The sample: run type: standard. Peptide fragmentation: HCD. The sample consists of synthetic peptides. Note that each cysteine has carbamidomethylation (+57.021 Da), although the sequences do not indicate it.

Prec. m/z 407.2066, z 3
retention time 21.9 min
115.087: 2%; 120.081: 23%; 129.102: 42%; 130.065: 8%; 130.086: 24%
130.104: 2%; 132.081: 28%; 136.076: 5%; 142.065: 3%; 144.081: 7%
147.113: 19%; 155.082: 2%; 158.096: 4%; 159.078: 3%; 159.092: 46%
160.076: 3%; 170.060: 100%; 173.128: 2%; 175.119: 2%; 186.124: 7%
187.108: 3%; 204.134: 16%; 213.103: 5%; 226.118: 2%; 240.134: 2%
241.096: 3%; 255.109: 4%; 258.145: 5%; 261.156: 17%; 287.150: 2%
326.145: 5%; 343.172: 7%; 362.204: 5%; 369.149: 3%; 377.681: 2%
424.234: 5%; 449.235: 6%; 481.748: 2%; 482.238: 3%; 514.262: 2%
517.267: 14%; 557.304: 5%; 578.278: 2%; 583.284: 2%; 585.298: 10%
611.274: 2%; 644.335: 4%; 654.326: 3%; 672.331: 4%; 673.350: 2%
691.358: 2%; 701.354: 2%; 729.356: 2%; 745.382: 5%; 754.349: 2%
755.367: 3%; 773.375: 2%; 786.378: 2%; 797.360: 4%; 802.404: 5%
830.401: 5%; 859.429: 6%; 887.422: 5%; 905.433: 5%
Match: WADRLESTGGK
Confidence: high
Formula: C52H82N16O18; Cleavages seen: 10 of 10; Observed mass: 1218.598 Da; Residues the ladder does not order: none
Identified fragments: 129.10 y1-H2O, 130.09 y1-NH3, 130.10 y1-H2O M+1, 147.11 y1, 159.09 imm. W, 186.12 y2-H2O, 187.11 y2-NH3, 204.13 y2, 261.16 y3, 343.17 internal ADR, 362.20 y4, 377.68 b6-NH3++, 424.23 y8++, 449.24 y5, 481.75 y9++, 514.26 internal DRLE, 517.27 y10++, 578.28 y6, 673.35 y7-H2O, 691.36 y7, 754.35 b6-NH3